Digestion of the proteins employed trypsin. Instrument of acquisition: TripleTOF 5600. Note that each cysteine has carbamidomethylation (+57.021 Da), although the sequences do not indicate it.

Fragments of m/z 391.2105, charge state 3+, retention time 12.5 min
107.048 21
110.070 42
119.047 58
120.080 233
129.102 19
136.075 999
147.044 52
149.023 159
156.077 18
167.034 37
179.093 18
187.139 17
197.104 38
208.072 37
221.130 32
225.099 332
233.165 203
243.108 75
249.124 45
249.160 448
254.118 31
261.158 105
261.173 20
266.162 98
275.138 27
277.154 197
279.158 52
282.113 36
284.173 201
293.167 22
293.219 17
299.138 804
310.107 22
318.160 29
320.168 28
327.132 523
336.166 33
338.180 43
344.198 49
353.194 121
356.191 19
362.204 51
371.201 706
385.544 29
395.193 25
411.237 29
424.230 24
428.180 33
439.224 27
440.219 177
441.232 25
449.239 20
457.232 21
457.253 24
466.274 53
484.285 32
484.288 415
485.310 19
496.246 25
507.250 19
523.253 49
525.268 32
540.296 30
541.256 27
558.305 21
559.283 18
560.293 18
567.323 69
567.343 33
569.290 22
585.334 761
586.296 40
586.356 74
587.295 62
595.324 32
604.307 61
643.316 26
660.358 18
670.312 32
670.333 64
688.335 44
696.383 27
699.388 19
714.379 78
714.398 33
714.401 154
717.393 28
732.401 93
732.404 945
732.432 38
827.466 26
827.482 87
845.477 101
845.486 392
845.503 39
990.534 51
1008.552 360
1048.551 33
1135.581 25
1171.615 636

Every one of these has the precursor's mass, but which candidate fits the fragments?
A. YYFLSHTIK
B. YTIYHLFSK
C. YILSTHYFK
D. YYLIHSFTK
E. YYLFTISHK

E.

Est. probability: 0.99
Peak annotations: 110.070 is immonium H, 120.080 is immonium F, 129.102 is y1-H2O, 136.075 is immonium Y, 197.104 is internal SH-CO, 221.130 is internal FT-CO, 225.099 is internal SH, 233.165 is internal LF-CO, 249.124 is internal FT, 249.160 is internal YL-CO, 261.158 is internal LF, 266.162 is y2-H2O, 277.154 is internal YL, 284.173 is y2, 293.167 is y5 2+, 299.138 is a2, 327.132 is b2, 338.180 is internal ISH, 353.194 is y3-H2O, 371.201 is y3, 440.219 is b3, 449.239 is internal FTIS, 466.274 is y4-H2O, 484.288 is y4, 525.268 is internal YLFT, 567.323 is y5-H2O, 585.334 is y5, 587.295 is b4, 670.333 is b5-H2O, 688.335 is b5, 714.398 is y6-H2O, 732.404 is y6, 827.482 is y7-H2O, 845.486 is y7, 990.534 is y8-H2O, 1008.552 is y8, 1171.615 is precursor